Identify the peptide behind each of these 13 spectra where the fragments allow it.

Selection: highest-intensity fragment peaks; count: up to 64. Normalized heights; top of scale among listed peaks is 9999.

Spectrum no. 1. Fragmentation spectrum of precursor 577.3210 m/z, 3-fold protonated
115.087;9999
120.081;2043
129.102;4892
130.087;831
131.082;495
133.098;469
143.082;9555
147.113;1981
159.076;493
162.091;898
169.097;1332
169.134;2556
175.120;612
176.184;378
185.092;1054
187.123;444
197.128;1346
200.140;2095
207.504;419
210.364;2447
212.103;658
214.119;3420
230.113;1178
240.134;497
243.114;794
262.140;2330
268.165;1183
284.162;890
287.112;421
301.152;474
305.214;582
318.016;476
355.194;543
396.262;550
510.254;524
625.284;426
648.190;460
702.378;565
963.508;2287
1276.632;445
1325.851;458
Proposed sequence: AAAASPVAKPLKDTFN[Deamidated]K - 90%
Mods: deamidation on N16 | Elemental formula: C78H128N20O24 | Precursor error: +0.1 ppm | Bonds covered: 7 of 16 | Precursor neutral mass: 1728.941 Da
Explained peaks:
m/z 115.09: a2
m/z 120.08: imm. F
m/z 129.10: y1-H2O
m/z 130.09: y1-NH3
m/z 131.08: int AS-CO
m/z 143.08: b2
m/z 147.11: y1
m/z 159.08: int AS
m/z 169.13: int PV-CO
m/z 185.09: int SP
m/z 197.13: int PV
m/z 200.14: int AK
m/z 212.10: int AAS-H2O
m/z 214.12: b3
m/z 230.11: int AAS
m/z 262.14: y2
m/z 268.17: int PVA
m/z 284.16: int SPV
m/z 301.15: int AAAS
m/z 396.26: int PVAK
m/z 510.25: y4
m/z 625.28: y5
m/z 702.38: int PLKDTF
m/z 963.51: y8

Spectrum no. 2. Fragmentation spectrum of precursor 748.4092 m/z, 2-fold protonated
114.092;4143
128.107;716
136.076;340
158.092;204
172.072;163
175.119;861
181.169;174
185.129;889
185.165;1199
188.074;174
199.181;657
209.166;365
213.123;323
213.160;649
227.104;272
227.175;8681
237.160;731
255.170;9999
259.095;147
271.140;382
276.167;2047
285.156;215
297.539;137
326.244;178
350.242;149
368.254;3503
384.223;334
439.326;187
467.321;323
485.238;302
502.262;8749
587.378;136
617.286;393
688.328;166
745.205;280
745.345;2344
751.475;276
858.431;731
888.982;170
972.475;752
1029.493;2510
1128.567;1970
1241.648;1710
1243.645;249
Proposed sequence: [Acetyl]-VILVGNLGADPETR - 85%; else something else - 15%
Mods: acetylation on the N-terminus | Elemental formula: C65H110N18O22 | Precursor error: -0.2 ppm | Bonds covered: 11 of 13 | Precursor neutral mass: 1494.804 Da
Explained peaks:
m/z 114.09: a1
m/z 158.09: y1-NH3
m/z 172.07: int GN
m/z 175.12: y1
m/z 185.17: int LV-CO
m/z 213.16: int LV
m/z 227.10: int PE
m/z 227.18: a2
m/z 237.16: b2-H2O
m/z 255.17: b2
m/z 271.14: int VGN
m/z 276.17: y2
m/z 285.16: int GNL
m/z 326.24: int ILV
m/z 350.24: b3-H2O
m/z 368.25: b3
m/z 384.22: int LVGN
m/z 439.33: a4
m/z 467.32: b4
m/z 485.24: y4-NH3
m/z 502.26: y4
m/z 617.29: y5
m/z 688.33: y6
m/z 745.35: y7
m/z 751.48: b7
m/z 858.43: y8
m/z 972.48: y9
m/z 1029.49: y10
m/z 1128.57: y11
m/z 1241.65: y12

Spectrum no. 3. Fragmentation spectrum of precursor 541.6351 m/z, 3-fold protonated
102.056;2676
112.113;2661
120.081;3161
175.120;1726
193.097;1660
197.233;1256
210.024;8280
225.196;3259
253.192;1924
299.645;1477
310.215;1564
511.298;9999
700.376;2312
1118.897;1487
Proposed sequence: [Delta:H(2)C(2)]-LLGEFNLEGIPPAAR - 35%; else something else - 65%
Precursor neutral mass: 1621.883 Da
Explained peaks:
m/z 102.06: imm. E
m/z 112.11: a1
m/z 120.08: imm. F
m/z 175.12: y1
m/z 225.20: a2
m/z 253.19: b2
m/z 310.22: b3
m/z 511.30: y5
m/z 700.38: b6

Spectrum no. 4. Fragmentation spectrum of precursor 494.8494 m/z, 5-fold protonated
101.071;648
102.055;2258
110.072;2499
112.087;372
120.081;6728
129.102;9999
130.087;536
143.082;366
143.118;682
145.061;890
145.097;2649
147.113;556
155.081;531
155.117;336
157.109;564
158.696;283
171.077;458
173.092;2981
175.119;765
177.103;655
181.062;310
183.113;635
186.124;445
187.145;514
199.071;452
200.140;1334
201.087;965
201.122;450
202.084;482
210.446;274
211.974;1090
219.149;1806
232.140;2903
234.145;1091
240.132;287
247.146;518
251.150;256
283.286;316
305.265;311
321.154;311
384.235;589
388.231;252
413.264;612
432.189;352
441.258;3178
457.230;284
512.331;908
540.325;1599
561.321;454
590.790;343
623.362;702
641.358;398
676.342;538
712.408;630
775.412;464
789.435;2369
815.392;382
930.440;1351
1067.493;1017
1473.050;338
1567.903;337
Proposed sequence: RVQGVTAESGGFTIHPNTDRN[Deamidated]GR - 90%
Mods: deamidation on N21 | Elemental formula: C102H164N36O36 | Precursor error: -0.1 ppm | Bonds covered: 10 of 22 | Precursor neutral mass: 2469.211 Da
Explained peaks:
m/z 101.07: imm. Q
m/z 102.06: imm. E
m/z 110.07: imm. H
m/z 112.09: imm. R-NH3
m/z 120.08: b2-NH3++
m/z 157.11: y1-H2O
m/z 175.12: y1
m/z 202.08: int SGG
m/z 232.14: y2
m/z 384.24: b3
m/z 413.26: a4
m/z 441.26: b4
m/z 512.33: a5
m/z 540.33: b5
m/z 590.79: y10++
m/z 623.36: b6-H2O
m/z 712.41: b7
m/z 815.39: y15++
m/z 930.44: y8
m/z 1067.49: y9

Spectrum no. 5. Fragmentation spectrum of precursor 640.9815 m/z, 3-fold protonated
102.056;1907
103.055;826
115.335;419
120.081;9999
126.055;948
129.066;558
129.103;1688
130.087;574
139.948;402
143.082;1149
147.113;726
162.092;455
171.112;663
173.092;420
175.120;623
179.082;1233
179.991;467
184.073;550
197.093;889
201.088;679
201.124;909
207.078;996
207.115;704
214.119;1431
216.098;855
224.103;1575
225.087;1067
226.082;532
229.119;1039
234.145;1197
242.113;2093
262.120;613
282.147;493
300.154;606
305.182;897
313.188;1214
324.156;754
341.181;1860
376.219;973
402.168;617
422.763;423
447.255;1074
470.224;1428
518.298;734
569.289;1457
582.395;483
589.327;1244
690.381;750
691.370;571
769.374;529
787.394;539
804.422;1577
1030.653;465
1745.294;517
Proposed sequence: [Acetyl]-QAVEVAENSFNTAAAAASK - 85%; else something else - 15%
Mods: acetylation on the N-terminus | Elemental formula: C81H129N23O31 | Precursor error: +0.1 ppm | Bonds covered: 14 of 18 | Precursor neutral mass: 1919.923 Da
Explained peaks:
m/z 102.06: imm. E
m/z 120.08: imm. F
m/z 129.10: y1-H2O
m/z 130.09: y1-NH3
m/z 143.08: a1
m/z 147.11: y1
m/z 171.11: int AV
m/z 173.09: int TA
m/z 201.09: int AE
m/z 201.12: int VE-CO
m/z 214.12: a2
m/z 216.10: int NT
m/z 224.10: b2-H2O
m/z 225.09: b2-NH3
m/z 229.12: int VE
m/z 234.15: y2
m/z 242.11: b2
m/z 262.12: int FN
m/z 282.15: int AVE-H2O
m/z 300.15: int AVE
m/z 305.18: y3
m/z 313.19: a3
m/z 324.16: b3-NH3
m/z 341.18: b3
m/z 376.22: y4
m/z 447.26: y5
m/z 470.22: b4
m/z 518.30: y6
m/z 569.29: b5
m/z 589.33: y7
m/z 690.38: y8
m/z 769.37: b7
m/z 787.39: y9-NH3
m/z 804.42: y9

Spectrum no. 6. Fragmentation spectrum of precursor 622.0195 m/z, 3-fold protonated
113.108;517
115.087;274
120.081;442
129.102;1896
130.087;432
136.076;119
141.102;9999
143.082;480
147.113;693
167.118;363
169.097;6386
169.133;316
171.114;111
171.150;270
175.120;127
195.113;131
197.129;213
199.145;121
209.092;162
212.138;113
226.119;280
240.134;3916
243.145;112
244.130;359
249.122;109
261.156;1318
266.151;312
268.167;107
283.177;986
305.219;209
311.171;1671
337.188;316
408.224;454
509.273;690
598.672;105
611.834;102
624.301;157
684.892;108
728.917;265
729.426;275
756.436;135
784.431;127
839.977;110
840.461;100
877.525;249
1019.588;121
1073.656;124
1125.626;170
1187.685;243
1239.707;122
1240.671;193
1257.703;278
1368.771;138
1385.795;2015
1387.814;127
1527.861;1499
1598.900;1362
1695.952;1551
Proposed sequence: [Delta:H(2)C(2)]-AAPAAAPVARPLKDTFNK - 85%; else something else - 15%
Mods: an acetaldehyde adduct on the N-terminus | Precursor error: +0.0 ppm | Bonds covered: 10 of 17 | Precursor neutral mass: 1863.037 Da
Explained peaks:
m/z 115.09: int AA-CO
m/z 120.08: imm. F
m/z 129.10: y1-H2O
m/z 130.09: y1-NH3
m/z 141.10: a2
m/z 143.08: int AA
m/z 147.11: y1
m/z 169.10: b2
m/z 169.13: int PV-CO
m/z 171.11: int VA
m/z 197.13: int PV
m/z 240.13: int APA
m/z 243.15: y2-H2O
m/z 244.13: y2-NH3
m/z 249.12: int TF
m/z 261.16: y2
m/z 266.15: b3
m/z 268.17: int APV
m/z 311.17: int APAA
m/z 337.19: b4
m/z 408.22: b5
m/z 509.27: y4
m/z 624.30: y5
m/z 684.89: y12-NH3++
m/z 728.92: b15++
m/z 729.43: b15++ iso1
m/z 1368.77: y12-NH3
m/z 1385.80: y12
m/z 1527.86: y14
m/z 1598.90: y15
m/z 1695.95: y16

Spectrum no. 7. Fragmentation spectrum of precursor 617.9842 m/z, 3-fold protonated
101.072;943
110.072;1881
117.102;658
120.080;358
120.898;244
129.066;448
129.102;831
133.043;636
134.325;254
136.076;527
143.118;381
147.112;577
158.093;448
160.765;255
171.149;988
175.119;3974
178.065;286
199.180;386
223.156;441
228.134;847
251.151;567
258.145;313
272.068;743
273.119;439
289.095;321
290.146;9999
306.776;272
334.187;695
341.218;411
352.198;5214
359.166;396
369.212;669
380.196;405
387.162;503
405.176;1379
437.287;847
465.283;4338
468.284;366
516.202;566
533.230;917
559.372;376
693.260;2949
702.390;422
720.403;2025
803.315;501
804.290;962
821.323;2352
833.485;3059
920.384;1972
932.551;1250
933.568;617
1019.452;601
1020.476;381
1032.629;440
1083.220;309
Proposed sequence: ITHIPTGIVVQC[Carbamidomethyl]QN[Deamidated]DR - 99%
Mods: carbamidomethylation on C12 and deamidation on N14 | Elemental formula: C78H130N24O26S | Precursor error: -0.1 ppm | Bonds covered: 11 of 15 | Precursor neutral mass: 1850.931 Da
Explained peaks:
m/z 101.07: imm. Q
m/z 110.07: imm. H
m/z 133.04: imm. C(cam)
m/z 158.09: y1-NH3
m/z 175.12: y1
m/z 223.16: int HI-CO
m/z 228.13: int VQ
m/z 251.15: int HI
m/z 273.12: y2-NH3
m/z 289.10: int QC[Carbamidomethyl]
m/z 290.15: y2
m/z 334.19: b3-H2O
m/z 352.20: b3
m/z 369.21: int IPTG
m/z 387.16: y3-H2O
m/z 405.18: y3
m/z 437.29: a4
m/z 465.28: b4
m/z 468.28: int PTGIV
m/z 516.20: y4-NH3
m/z 533.23: y4
m/z 693.26: y5
m/z 702.39: b7-H2O
m/z 720.40: b7
m/z 803.32: y6-H2O
m/z 804.29: y6-NH3
m/z 821.32: y6
m/z 833.49: b8
m/z 920.38: y7
m/z 932.55: b9
m/z 1019.45: y8

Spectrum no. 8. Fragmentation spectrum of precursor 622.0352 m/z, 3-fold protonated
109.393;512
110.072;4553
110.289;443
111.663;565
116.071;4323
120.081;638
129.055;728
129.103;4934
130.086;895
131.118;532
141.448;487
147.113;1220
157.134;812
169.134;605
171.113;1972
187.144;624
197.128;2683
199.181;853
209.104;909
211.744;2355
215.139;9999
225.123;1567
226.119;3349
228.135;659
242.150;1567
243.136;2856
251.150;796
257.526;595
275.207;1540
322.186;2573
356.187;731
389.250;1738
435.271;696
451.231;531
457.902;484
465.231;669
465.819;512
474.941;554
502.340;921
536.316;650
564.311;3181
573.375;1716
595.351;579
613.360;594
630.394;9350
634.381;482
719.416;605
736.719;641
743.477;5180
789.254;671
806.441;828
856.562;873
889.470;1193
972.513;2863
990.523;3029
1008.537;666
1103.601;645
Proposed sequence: [Acetyl]-TVLAHLETTIIGALNKK - 85%; else something else - 15%
Mods: acetylation on the N-terminus | Elemental formula: C84H146N22O25 | Precursor error: +0.4 ppm | Bonds covered: 12 of 16 | Precursor neutral mass: 1863.084 Da
Explained peaks:
m/z 110.07: imm. H
m/z 116.07: a1
m/z 129.10: y1-H2O
m/z 130.09: y1-NH3
m/z 147.11: y1
m/z 171.11: int IG
m/z 209.10: int AH
m/z 215.14: a2
m/z 225.12: b2-H2O
m/z 228.14: int LN
m/z 242.15: int IGA
m/z 243.14: b2
m/z 251.15: int HL
m/z 275.21: y2
m/z 322.19: int LAH
m/z 389.25: y3
m/z 435.27: int LAHL
m/z 451.23: int AHLE
m/z 502.34: y4
m/z 536.32: a5
m/z 564.31: b5
m/z 573.38: y5
m/z 613.36: y6-NH3
m/z 630.39: y6
m/z 719.42: y13++
m/z 743.48: y7
m/z 806.44: b7
m/z 856.56: y8
m/z 889.47: b8-H2O
m/z 990.52: b9-H2O
m/z 1008.54: b9
m/z 1103.60: b10-H2O

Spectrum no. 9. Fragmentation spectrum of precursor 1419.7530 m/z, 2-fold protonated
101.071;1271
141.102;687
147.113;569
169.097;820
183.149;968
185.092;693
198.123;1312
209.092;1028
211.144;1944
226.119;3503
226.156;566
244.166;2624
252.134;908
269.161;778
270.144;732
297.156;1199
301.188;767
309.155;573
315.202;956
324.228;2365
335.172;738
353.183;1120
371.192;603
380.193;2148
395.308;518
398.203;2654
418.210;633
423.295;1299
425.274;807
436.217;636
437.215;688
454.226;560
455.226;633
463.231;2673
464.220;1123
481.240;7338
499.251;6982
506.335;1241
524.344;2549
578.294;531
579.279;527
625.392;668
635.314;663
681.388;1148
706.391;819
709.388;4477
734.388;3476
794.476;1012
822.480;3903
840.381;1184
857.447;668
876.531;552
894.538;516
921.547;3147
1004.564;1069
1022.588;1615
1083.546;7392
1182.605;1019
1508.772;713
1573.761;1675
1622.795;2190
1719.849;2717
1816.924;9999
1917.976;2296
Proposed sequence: [Carbamidomethyl]-APATTPLLVTPPGGPTQVPEGAQQSAAPK - 75%; else something else - 25%
Precursor neutral mass: 2837.491 Da
Explained peaks:
m/z 101.07: a1
m/z 141.10: int PA-CO
m/z 147.11: y1
m/z 169.10: int PA
m/z 183.15: int PL-CO
m/z 198.12: a2
m/z 211.14: int PL
m/z 226.12: b2
m/z 226.16: y2-H2O
m/z 244.17: y2
m/z 252.13: int PPG
m/z 269.16: a3
m/z 270.14: int PAT
m/z 297.16: b3
m/z 309.16: int PPGG
m/z 315.20: y3
m/z 324.23: int PLL
m/z 353.18: int TPPG
m/z 371.19: int PATT
m/z 380.19: b4-H2O
m/z 398.20: b4
m/z 423.30: int PLLV
m/z 425.27: int TPLL
m/z 481.24: b5-H2O
m/z 499.25: b5
m/z 524.34: int PLLVT
m/z 578.29: b6-H2O
m/z 681.39: a7
m/z 709.39: b7
m/z 794.48: a8
m/z 822.48: b8
m/z 857.45: y9
m/z 921.55: b9
m/z 1022.59: b10
m/z 1083.55: y11
m/z 1182.61: y12
m/z 1508.77: y15
m/z 1719.85: y18
m/z 1816.92: y19
m/z 1917.98: y20

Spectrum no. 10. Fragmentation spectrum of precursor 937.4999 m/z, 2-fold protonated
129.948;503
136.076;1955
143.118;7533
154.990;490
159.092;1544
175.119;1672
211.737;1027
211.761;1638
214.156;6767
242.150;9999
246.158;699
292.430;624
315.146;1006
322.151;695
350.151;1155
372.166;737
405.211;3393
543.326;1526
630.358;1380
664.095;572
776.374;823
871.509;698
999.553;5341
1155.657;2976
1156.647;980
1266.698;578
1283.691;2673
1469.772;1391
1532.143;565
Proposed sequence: [Carbamidomethyl]-LAYWQGVGAQLSPTVAR - 70%; else something else - 30%
Precursor neutral mass: 1872.985 Da
Explained peaks:
m/z 136.08: imm. Y
m/z 143.12: a1
m/z 159.09: imm. W
m/z 175.12: y1
m/z 214.16: a2
m/z 242.15: b2
m/z 246.16: y2
m/z 315.15: int WQ
m/z 350.15: int YW
m/z 372.17: int WQG
m/z 405.21: b3
m/z 543.33: y5
m/z 630.36: y6
m/z 776.37: b6
m/z 871.51: y8
m/z 999.55: y10
m/z 1155.66: y12
m/z 1266.70: y13-NH3
m/z 1283.69: y13
m/z 1469.77: y14

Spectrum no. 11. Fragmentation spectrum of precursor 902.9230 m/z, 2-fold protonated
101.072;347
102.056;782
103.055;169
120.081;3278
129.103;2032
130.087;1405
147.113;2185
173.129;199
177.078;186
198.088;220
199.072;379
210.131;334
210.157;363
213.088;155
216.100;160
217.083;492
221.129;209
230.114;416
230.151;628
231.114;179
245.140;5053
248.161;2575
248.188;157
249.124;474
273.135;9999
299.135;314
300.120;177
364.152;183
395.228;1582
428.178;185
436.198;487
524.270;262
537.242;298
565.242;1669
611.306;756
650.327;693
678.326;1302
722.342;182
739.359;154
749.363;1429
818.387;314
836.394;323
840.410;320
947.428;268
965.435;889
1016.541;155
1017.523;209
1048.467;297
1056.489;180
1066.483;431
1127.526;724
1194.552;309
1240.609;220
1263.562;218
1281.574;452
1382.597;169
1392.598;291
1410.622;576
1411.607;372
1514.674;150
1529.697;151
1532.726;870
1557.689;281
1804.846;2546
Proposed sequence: not identified
Precursor neutral mass: 1803.831 Da

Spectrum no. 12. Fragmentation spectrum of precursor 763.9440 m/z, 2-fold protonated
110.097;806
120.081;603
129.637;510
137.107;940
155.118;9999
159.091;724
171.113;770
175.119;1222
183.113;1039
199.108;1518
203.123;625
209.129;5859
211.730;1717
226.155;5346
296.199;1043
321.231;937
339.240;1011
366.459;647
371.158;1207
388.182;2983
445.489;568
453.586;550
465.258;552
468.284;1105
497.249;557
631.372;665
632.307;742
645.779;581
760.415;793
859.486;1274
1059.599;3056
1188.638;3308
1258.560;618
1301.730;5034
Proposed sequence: [Delta:H(2)C(2)]-AKLESLVEELITR - 70%; else something else - 30%
Precursor neutral mass: 1525.873 Da
Explained peaks:
m/z 175.12: y1
m/z 209.13: b2-NH3
m/z 226.16: b2
m/z 321.23: b3-H2O
m/z 339.24: b3
m/z 468.28: b4
m/z 631.37: y5
m/z 760.42: y6
m/z 859.49: y7
m/z 1059.60: y9
m/z 1188.64: y10
m/z 1301.73: y11

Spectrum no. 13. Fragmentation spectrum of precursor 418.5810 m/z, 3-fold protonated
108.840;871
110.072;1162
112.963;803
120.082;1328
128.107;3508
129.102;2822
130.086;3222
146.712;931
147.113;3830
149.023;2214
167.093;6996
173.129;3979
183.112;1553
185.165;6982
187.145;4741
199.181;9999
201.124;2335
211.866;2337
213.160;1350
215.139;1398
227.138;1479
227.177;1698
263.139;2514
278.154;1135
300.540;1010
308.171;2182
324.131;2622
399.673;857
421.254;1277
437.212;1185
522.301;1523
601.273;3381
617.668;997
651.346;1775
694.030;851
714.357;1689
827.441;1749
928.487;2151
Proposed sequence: ILVTLLH[Carbamidomethyl]EMK - 50%; else ILVTLLHE[Carbamidomethyl]MK - 25%; else something else - 25%
Precursor neutral mass: 1252.721 Da
Explained peaks for the leading candidate:
m/z 110.07: imm. H
m/z 129.10: y1-H2O
m/z 130.09: y1-NH3
m/z 147.11: y1
m/z 199.18: a2
m/z 227.18: b2
m/z 278.15: y2
m/z 421.25: int LLH[Carbamidomethyl]
m/z 437.21: int LH[Carbamidomethyl]E
m/z 522.30: int TLLH[Carbamidomethyl]
m/z 601.27: y4
m/z 714.36: y5
m/z 827.44: y6
m/z 928.49: y7

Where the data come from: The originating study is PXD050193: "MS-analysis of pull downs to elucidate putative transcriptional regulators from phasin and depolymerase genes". Sampled organism(s): Cupriavidus necator H16. Proteolytic enzyme: trypsin. Spectra were acquired on Q Exactive HF. The peak lists were processed by MaxQuant, which moves fragments of known charge to their 1+ m/z.